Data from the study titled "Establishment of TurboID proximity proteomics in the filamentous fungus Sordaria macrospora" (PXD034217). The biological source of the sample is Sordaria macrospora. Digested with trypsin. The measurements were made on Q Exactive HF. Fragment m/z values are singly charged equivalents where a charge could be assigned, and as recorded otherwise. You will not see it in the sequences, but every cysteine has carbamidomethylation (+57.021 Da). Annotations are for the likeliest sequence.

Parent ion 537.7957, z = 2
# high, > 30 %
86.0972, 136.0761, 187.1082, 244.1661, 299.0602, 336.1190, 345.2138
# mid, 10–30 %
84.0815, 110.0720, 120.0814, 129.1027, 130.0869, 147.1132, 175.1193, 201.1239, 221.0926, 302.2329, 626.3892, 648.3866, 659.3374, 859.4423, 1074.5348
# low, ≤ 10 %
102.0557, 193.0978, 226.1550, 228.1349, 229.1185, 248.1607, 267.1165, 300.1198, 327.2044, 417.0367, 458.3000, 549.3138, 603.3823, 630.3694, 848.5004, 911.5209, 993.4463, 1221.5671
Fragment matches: 136.0761 -> imm Y, 345.2138 -> y3, 86.0972 -> imm L/I, 336.1190 -> b3, 201.1239 -> int DL-CO, 626.3892 -> y6, 129.1027 -> y1-H2O, 147.1132 -> y1, 84.0815 -> imm K-NH3, 221.0926 -> b2, 130.0869 -> y1-NH3, 458.3000 -> y4, 911.5209 -> y9, 229.1185 -> int DL, 327.2044 -> y3-H2O, 248.1607 -> y2, 193.0978 -> a2
Assignment: YGDLS(-h2o)VLPTK (good, 85%)
Molecular formula: C50H79N11O15
Calculated monoisotopic mass: 1073.5757 Da
Error: +1.1 ppm
Backbone bonds with an ion: 8 of 9
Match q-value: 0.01
Protein match: Pyruvate carboxylase (SMACR_05967, A0A8S8ZUM7)
Protein positions: 996-1005
Species: Sordaria macrospora
Precursor neutral mass: 1073.577 Da
Stretches of unproven order: S5-V6